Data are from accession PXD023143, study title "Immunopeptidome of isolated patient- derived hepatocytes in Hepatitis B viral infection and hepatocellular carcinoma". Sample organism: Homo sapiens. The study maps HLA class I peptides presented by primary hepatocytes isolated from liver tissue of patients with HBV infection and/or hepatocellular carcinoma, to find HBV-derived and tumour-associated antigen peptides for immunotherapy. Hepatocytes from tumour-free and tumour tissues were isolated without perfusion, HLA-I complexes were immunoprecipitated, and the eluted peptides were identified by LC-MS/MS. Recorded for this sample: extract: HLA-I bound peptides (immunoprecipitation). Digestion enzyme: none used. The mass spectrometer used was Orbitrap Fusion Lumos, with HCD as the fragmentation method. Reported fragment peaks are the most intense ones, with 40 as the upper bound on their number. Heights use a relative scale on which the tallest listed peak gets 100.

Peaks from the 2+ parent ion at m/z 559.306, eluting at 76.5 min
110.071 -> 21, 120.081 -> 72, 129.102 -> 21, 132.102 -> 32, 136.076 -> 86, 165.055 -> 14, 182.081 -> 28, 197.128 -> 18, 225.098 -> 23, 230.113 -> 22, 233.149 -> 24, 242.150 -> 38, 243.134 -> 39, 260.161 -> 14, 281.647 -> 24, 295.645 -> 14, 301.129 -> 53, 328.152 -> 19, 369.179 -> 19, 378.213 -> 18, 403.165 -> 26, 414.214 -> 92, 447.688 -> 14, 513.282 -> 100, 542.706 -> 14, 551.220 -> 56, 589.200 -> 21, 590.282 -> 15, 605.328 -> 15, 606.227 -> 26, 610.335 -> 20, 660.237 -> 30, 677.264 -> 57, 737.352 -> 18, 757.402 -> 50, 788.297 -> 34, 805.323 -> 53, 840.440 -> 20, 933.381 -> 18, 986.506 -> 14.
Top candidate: YHIVPFTQL
Match confidence: 99%
Formula: C55H80N12O13
Monoisotopic mass: 1116.5968 Da
Matched intensity: 55%
Bonds covered: 7 of 8
Source protein: Stabilin-2 (STAB2, Q8WWQ8)
Location: 589-597
Protein's organism: Homo sapiens
Precursor neutral mass: 1116.597 Da
Stretches of unproven order: Y1-H2
Identified fragments:
* 110.071 = imm. H
* 120.081 = imm. F
* 132.102 = y1
* 136.076 = imm. Y
* 197.128 = internal VP
* 230.113 = internal TQ
* 242.150 = y2-H2O
* 243.134 = y2-NH3
* 260.161 = y2
* 301.129 = b2
* 414.214 = b3
* 513.282 = b4
* 605.328 = y5
* 610.335 = b5
* 757.402 = b6
* 840.440 = b7-H2O
* 986.506 = b8